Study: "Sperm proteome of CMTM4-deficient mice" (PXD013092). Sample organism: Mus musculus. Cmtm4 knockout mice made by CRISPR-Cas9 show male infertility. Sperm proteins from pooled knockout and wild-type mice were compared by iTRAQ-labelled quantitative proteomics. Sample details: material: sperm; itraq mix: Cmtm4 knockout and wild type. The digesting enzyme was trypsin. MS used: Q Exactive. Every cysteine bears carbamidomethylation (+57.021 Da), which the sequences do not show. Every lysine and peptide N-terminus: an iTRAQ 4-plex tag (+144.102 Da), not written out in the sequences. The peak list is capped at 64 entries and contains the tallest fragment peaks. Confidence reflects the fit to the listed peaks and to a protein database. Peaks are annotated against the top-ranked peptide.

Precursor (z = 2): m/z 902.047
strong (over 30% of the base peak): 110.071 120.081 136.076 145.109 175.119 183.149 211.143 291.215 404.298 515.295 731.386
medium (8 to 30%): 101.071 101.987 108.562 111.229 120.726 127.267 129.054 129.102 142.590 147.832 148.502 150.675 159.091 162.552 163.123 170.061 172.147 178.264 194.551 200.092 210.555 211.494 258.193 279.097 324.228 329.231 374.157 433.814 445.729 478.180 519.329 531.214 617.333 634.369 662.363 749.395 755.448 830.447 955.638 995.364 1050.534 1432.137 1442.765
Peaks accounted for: 291.215 = y1+, 404.298 = y2+, 519.329 = y3+, 955.638 = y7+, 258.193 = b1+, 329.231 = b2+, 515.295 = b4+, 662.363 = b5+, 749.395 = b6+, 731.386 = b6-H2O+, 830.447 = b7-H2O+, 634.369 = a5+, 324.228 = internal PLI, 120.081 = immonium F, 145.109 = intact tag
Match: LAADFSVPLIIDIK (firm)
Modifications: only the fixed ones
Elemental formula: C80[13C]6H143N17[15N]2O22
Bond coverage: 9 of 13
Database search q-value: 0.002
Neutral mass: 1802.079 Da